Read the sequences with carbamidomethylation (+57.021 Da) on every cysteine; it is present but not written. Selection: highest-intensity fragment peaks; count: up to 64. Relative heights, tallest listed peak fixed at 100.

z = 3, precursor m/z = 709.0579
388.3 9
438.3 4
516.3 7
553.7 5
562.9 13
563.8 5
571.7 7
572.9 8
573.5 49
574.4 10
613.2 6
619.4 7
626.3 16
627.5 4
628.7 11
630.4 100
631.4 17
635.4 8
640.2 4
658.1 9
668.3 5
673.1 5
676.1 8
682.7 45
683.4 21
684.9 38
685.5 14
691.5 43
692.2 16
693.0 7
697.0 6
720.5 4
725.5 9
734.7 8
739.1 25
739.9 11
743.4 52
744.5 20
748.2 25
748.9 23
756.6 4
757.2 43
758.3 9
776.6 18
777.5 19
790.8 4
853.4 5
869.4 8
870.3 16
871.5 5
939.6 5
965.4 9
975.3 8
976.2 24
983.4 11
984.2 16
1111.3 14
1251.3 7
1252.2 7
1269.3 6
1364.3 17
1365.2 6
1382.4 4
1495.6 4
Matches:
#1 ASADEALVLLQGTLIGGQNVR 0.99
Mods: none
Order not fixed by the main ion series: A1-S2, A3-A6, G12-T13, N19-V20
Fragment matches: 388.3: y3; 516.3: y4; 562.9: y11-H2O^2; 571.7: y11^2; 573.5: y5; 574.4: y5+i; 613.2: y6-NH3; 619.4: y12-H2O^2; 626.3: b13-H2O^2; 628.7: y12^2; 630.4: y6; 631.4: y6+i; 635.4: b13^2; 640.2: b7-H2O; 658.1: b7; 682.7: b14-H2O^2; 684.9: y13^2; 691.5: b14^2; 725.5: y14-H2O^2 or y7-H2O; 743.4: y7; 744.5: y7+i; 748.2: b15^2; 757.2: b8; 758.3: b8+i; 790.8: y15^2; 869.4: b18^2; 870.3: b9; 871.5: b9+i; 965.4: b10-H2O; 976.2: b20^2; 983.4: b10; 984.2: y19^2; 1111.3: b11; 1495.6: b15

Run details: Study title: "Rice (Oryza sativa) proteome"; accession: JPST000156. The sample material stems from Oryza sativa. Experimental condition: material: undifferentiated cultured cells; extract: tryptic digest; fraction: IEF fraction 1. enzyme=trypsin. The instrument was LTQ Orbitrap. Low-resolution MS/MS; allow 0.5 m/z on fragment masses.